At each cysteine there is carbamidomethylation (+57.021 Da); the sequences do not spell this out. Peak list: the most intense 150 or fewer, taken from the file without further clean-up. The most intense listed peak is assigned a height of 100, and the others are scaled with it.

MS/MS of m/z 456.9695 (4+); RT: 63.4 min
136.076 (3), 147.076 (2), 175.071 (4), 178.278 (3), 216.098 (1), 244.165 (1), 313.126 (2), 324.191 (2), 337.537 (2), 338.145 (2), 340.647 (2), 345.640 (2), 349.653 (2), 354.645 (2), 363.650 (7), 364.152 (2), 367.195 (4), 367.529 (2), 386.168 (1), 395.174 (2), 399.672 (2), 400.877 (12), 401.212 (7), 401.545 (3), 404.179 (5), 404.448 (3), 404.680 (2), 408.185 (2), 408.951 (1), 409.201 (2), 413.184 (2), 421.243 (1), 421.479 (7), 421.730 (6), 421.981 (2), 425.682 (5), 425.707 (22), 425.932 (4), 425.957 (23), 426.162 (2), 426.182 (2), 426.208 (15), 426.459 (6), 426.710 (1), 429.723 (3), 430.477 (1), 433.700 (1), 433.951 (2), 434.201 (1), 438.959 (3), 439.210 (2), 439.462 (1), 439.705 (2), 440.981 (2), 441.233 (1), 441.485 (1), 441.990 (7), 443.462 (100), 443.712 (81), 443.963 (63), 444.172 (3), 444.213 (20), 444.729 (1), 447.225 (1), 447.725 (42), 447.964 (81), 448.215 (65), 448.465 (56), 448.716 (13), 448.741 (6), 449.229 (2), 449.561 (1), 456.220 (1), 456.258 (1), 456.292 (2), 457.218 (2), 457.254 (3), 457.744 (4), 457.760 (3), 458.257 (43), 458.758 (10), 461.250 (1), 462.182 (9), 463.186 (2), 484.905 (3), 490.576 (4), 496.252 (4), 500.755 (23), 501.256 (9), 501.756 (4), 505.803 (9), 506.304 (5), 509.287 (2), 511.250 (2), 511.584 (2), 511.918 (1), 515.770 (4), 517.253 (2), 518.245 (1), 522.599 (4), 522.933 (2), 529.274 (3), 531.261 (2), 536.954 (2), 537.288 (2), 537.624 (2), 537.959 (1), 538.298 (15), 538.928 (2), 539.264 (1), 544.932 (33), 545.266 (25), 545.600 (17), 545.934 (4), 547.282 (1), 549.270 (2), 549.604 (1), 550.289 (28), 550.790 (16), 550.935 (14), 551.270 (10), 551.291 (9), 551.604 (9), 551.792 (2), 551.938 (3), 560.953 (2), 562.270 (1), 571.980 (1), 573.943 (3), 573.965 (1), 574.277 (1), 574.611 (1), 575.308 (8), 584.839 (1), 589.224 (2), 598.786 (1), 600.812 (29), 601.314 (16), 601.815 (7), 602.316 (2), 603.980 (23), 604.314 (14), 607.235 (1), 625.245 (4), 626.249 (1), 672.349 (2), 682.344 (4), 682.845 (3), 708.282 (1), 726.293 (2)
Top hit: SSTGEYTVM(+15.99)TAHFHLK
Reliability: 0.90
PTMs: oxidation on M9
Elemental formula: C80H121N21O26S
Theoretical neutral mass: 1823.8512 Da
Mass error: -1.3 ppm
Order not fixed by the main ion series: G4-E5, M9-K16
Assignments: 600.812 is y10^2; 550.289 is y9^2; 500.755 is y8^2; 550.790 is y9^2 isotope; 601.314 is y10^2 isotope; 550.935 is y14^3; 400.877 is y10^3; 551.270 is y14^3 isotope; 551.604 is y14^3 2nd isotope; 501.256 is y8^2 isotope; 462.182 is b5; 551.291 is y9^2 2nd isotope; 601.815 is y10^2 2nd isotope; 401.212 is y10^3 isotope; 682.344 is y11^2; 175.071 is b2; 625.245 is b6; 367.195 is y9^3; 501.756 is y8^2 2nd isotope; 401.545 is y10^3 2nd isotope; 551.938 is y14^3 3rd isotope; 444.172 is b5-18; 682.845 is y11^2 isotope; 136.076 is Y immonium; 367.529 is y9^3 isotope; 517.253 is y13^3; 463.186 is b5 isotope; 147.076 is a2; 602.316 is y10^2 3rd isotope; 726.293 is b7; 551.792 is y9^2 3rd isotope; 708.282 is b7-18; 607.235 is b6-18; 626.249 is b6 isotope

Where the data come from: Organism of origin: Mus musculus. Sample conditions: material: hippocampal synaptosomes; treatment: DSSO cross-linking. The proteins were cleaved with trypsin. Spectra were acquired by CID fragmentation; the instrument was LTQ Orbitrap.